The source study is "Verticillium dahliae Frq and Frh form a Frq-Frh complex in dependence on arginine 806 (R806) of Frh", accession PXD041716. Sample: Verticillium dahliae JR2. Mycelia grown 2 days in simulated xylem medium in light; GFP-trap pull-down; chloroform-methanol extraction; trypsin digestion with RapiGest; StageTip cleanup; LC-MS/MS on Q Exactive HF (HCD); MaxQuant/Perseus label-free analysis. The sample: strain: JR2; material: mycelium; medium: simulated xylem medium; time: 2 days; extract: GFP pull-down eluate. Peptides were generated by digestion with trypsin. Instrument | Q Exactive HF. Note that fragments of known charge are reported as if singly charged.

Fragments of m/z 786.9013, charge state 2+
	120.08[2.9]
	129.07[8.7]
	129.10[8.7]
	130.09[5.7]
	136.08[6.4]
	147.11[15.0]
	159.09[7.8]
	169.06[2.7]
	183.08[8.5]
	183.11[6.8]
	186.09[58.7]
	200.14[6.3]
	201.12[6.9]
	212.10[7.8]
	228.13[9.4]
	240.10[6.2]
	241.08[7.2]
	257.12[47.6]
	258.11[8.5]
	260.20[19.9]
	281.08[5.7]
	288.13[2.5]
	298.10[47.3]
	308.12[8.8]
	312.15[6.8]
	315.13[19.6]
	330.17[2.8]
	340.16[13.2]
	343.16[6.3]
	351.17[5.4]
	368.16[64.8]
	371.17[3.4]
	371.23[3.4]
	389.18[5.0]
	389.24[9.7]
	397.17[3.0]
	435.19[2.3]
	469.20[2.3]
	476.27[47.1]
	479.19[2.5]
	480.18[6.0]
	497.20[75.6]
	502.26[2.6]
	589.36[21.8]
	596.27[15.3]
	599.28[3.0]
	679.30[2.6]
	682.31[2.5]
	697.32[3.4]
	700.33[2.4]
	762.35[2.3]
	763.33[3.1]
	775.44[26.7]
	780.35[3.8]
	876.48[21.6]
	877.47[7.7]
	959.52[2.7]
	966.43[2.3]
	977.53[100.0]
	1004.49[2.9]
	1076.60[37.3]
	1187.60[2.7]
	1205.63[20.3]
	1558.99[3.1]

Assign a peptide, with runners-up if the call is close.
(pyro)-QAGQEVTTWLSELK
Estimated confidence: 99%

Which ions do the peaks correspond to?
147.11,y1 +K
260.20,y2 +L
389.24,y3 +E
476.27,y4 +S
589.36,y5 +L
775.44,y6 +W
876.48,y7 +T
977.53,y8 +T
1076.60,y9 +V
1205.63,y10 +E
183.08,b2 +(pyro)-QA
240.10,b3 +G
368.16,b4 +Q
497.20,b5 +E
596.27,b6 +V
697.32,b7 +T
129.10,y1-H2O
130.09,y1-NH3
371.23,y3-H2O
959.52,y8-H2O
479.19,b5-H2O
480.18,b5-NH3
679.30,b7-H2O
780.35,b8-H2O
966.43,b9-H2O
212.10,a3
340.16,a4
469.20,a5
129.07,int(AG)
183.11,int(VT-H2O)
186.09,int(GQ)
201.12,int(VT)
257.12,int(AGQ)
258.11,int(QE)
288.13,int(TW)
312.15,int(EVT-H2O)
315.13,int(GQE)
330.17,int(EVT)
371.17,int(TTW-H2O)
389.18,int(TTW)
159.09,W immonium

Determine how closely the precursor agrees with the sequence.
Theory gives m/z 786.8988; the error is then +3.1 ppm.

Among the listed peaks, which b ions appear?
b2, b3, b4, b5, b6 and b7.

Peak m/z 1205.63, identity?
mz=1205.63; ion=y10; description=the last 10 residues (EVTTWLSELK), charge 1+